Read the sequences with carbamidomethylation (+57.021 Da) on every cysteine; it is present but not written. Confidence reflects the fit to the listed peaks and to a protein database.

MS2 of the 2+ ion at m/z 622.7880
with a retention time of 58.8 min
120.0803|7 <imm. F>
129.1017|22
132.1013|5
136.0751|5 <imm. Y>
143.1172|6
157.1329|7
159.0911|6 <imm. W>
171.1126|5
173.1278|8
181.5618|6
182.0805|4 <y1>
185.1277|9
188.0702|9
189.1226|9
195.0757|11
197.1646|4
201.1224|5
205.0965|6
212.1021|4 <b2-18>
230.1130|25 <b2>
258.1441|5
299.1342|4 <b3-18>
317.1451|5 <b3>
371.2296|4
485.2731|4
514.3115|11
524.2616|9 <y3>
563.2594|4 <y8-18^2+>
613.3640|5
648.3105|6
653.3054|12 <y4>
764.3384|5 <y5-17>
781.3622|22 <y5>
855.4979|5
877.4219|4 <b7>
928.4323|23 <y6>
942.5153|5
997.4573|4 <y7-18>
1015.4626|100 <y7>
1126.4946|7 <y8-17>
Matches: {"TQSFQERWY": "confident"}
Modified residues: none | Precursor mass error: -0.6 ppm | Explained intensity: 61% | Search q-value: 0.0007 | Protein: Endonuclease domain-containing 1 protein (ENDOD1, O94919) | Observed mass: 1243.561 Da

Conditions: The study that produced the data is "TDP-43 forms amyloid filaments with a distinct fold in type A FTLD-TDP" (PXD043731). The biological source of the sample is Homo sapiens. Enzymatic digestion was performed using chymotrypsin. Which instrument and fragmentation? Orbitrap Eclipse and HCD.